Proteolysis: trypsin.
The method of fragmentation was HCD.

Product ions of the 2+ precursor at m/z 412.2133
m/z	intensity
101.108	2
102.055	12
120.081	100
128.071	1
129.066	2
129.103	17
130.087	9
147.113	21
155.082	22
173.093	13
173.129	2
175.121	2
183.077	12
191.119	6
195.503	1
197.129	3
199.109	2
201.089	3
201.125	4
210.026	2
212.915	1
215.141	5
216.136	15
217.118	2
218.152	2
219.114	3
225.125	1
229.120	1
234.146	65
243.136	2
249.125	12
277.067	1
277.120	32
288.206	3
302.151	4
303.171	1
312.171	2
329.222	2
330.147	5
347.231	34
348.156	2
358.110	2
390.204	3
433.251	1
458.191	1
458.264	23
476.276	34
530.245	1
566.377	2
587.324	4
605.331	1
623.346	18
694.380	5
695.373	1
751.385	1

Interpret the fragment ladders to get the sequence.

Precursor at m/z 412.2133 and 2+, hence neutral mass 822.412 Da.

With water plus a proton (19.018) as the starting point, the y ladder from the C-terminus reads:
y1 147.113: +128.095 = K
y2 234.146: +87.033 = S
y3 347.231: +113.085 = L/I
y4 476.276: +129.045 = E
y5 623.346: +147.070 = F
y6 694.380: +71.034 = A
Last y ion to whole peptide (MH+): 129.04 = E

b ions: N-terminus first, starting mass one proton (1.007):
b2 201.089: +200.082 = a gap, perhaps A + E
b3 348.156: +147.067 = F

Assigned peptide EAFEISK, theoretical mass 822.412 Da. The masses do not tell L from I, so that choice is not read from the ladders.

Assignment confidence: secure
Interpreted peaks: 101.108: immonium K | 102.055: a1 | 120.081: immonium F | 129.103: y1-H2O | 130.087: y1-NH3 | 147.113: y1 | 173.093: a2 | 173.129: internal IS-CO | 183.077: b2-H2O | 191.119: internal AF-CO | 201.089: b2 | 201.125: internal IS | 215.141: internal EI-CO | 216.136: y2-H2O | 217.118: y2-NH3 | 219.114: internal AF | 225.125: internal EI-H2O | 234.146: y2 | 243.136: internal EI | 249.125: internal FE-CO | 277.120: internal FE | 303.171: y5-H2O^2+ | 312.171: y5^2+ | 329.222: y3-H2O | 330.147: b3-H2O | 347.231: y3 | 348.156: b3 | 390.204: internal FEI | 458.264: y4-H2O | 476.276: y4 | 605.331: y5-H2O | 623.346: y5 | 694.380: y6